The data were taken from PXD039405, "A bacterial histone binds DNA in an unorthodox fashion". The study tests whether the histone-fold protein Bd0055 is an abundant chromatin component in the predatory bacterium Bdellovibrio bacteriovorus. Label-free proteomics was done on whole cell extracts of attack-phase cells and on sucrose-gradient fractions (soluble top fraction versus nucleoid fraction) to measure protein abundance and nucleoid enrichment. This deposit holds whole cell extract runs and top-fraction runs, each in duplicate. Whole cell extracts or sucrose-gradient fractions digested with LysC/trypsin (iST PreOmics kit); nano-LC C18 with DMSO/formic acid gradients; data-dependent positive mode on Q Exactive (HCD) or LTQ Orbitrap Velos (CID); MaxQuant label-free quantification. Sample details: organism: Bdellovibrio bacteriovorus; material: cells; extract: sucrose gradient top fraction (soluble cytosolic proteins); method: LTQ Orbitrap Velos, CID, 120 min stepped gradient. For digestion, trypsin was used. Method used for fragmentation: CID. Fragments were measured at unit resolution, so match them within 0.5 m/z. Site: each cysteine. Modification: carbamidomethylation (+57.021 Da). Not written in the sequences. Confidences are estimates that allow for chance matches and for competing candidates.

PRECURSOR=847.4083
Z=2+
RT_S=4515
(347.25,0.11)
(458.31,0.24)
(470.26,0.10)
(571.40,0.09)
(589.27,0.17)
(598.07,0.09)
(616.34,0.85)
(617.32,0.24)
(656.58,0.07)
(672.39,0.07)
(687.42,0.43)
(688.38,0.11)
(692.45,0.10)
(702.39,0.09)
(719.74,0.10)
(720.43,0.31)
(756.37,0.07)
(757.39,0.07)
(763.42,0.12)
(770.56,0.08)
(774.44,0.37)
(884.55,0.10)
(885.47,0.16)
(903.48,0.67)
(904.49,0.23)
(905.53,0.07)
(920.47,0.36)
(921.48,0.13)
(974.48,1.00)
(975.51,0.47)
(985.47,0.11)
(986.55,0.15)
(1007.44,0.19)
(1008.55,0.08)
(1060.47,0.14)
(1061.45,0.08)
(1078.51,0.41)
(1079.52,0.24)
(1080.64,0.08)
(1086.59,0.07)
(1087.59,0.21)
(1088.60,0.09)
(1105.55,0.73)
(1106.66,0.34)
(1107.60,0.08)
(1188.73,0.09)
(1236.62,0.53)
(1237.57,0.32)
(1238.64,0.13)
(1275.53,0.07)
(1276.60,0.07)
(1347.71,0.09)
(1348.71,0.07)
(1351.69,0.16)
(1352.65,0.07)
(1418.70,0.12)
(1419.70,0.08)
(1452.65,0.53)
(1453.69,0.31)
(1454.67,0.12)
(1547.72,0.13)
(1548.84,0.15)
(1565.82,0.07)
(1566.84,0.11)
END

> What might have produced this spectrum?
KITDMMAESAPTAAEK [near certain]

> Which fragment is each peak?
347.25 → y3
458.31 → b4
571.40 → b5-18
589.27 → b5
616.34 → y6
617.32 → y6 M+1
687.42 → y7
688.38 → y7 M+1
692.45 → a6
702.39 → b6-18
720.43 → b6
756.37 → y8-18
763.42 → a7
774.44 → y8
885.47 → y9-18
903.48 → y9
904.49 → y9 M+1
920.47 → b8
921.48 → b8 M+1
974.48 → y10
975.51 → y10 M+1
1007.44 → b9
1008.55 → b9 M+1
1060.47 → b10-18
1078.51 → b10
1079.52 → b10 M+1
1087.59 → y11-18
1088.60 → y11-18 M+1
1105.55 → y11
1106.66 → y11 M+1
1236.62 → y12
1237.57 → y12 M+1
1276.60 → b12
1347.71 → b13
1348.71 → b13 M+1
1351.69 → y13
1352.65 → y13 M+1
1418.70 → b14
1419.70 → b14 M+1
1452.65 → y14
1453.69 → y14 M+1
1547.72 → b15
1565.82 → y15